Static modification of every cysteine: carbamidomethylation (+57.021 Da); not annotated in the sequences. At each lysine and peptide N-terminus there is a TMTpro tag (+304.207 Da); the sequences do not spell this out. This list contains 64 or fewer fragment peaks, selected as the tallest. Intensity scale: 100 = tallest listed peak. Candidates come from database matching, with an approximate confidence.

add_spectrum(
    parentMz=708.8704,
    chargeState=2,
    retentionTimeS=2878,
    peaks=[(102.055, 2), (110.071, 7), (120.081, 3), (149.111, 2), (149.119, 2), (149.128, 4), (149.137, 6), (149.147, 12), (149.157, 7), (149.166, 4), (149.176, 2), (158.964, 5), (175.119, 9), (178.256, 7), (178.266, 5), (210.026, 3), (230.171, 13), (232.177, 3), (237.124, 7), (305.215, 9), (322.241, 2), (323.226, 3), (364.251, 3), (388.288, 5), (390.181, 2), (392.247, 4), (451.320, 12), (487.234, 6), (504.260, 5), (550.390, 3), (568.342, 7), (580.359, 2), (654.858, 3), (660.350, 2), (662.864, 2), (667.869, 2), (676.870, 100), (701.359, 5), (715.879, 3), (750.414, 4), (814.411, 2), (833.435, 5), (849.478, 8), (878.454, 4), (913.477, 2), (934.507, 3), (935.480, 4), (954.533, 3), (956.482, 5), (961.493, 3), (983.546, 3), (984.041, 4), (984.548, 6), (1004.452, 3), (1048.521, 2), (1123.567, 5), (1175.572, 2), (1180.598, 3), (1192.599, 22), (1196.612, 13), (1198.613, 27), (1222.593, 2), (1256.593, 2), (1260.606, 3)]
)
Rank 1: SM[Oxidation]FAGVPTMR - 0.90
Error: +2.6 ppm | Matched intensity: 39% | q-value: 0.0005 | Protein: Surfeit locus protein 4 (Surf4, Q64310) | Position in protein: 140-149 | Order not fixed by the main ion series: F3-A4, P7-M9
Fragment annotation: 175.119 -> y1 | 504.260 -> y4 | 660.350 -> y6 | 878.454 -> y8 | 392.247 -> b1 | 814.411 -> b5 | 913.477 -> b6 | 390.181 -> y3-NH3 | 487.234 -> y4-NH3 | 961.493 -> y9-CH4SO | 750.414 -> b5-CH4SO | 849.478 -> b6-CH4SO | 364.251 -> a1 | 676.870 -> parent-CH4SO(2+) | 120.081 -> imm(F) | 305.215 -> whole tag

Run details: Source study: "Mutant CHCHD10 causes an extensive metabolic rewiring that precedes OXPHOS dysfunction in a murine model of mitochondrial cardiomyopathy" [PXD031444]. Origin (species): Mus musculus. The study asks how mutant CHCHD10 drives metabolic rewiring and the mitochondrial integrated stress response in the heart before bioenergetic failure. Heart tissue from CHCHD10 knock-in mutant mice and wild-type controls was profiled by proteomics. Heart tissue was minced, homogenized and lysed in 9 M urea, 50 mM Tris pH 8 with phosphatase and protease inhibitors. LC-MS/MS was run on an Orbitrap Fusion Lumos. The sample: material: heart. Enzyme used for proteolysis: trypsin. For these measurements the instrument was Orbitrap Fusion Lumos and fragmentation was done by HCD.